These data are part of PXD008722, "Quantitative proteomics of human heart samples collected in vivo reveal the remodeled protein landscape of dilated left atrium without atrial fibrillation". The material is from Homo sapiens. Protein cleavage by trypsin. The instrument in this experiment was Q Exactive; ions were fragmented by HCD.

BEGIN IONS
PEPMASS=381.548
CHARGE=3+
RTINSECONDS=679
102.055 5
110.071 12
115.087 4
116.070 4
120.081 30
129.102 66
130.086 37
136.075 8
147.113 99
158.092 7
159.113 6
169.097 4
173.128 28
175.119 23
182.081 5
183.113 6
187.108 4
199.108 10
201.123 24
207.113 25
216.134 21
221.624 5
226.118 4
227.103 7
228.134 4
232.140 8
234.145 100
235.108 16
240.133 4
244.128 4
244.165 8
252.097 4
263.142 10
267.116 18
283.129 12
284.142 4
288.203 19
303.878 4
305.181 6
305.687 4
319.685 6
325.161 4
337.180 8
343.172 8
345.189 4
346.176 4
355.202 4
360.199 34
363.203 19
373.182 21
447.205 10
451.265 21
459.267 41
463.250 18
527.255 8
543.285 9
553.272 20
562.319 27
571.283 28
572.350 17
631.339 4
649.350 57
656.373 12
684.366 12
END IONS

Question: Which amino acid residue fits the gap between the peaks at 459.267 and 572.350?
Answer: A residue mass of 113.084, that of leucine or isoleucine (L/I), matches the observed gap of 113.083.

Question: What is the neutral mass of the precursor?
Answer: Neutral mass = 3 × (m/z − 1.00728) = 1141.622 Da.

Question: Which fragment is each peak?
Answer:
175.119 y1 +R
232.140 y2 +G
360.199 y3 +Q
459.267 y4 +V
572.350 y5 +I
373.182 b3 +RES
571.283 b5 +PT
684.366 b6 +I
158.092 y1-NH3
343.172 y3-NH3
221.624 y4-NH3++
656.373 y6-NH3
553.272 b5-H2O
345.189 a3
543.285 a5
102.055 Imm-E

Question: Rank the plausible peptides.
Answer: RESPTIVQGR
Chance of being right: 99%
Other candidates: none close

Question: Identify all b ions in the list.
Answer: b3, b5 and b6.

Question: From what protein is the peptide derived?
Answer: Histidine--tRNA ligase, mitochondrial (HARS2, P49590), residues 159 to 168.

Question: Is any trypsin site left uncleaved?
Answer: The enzyme failed to cut after R1, giving a count of 1.

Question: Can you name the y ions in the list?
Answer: y1, y2, y3, y4 and y5.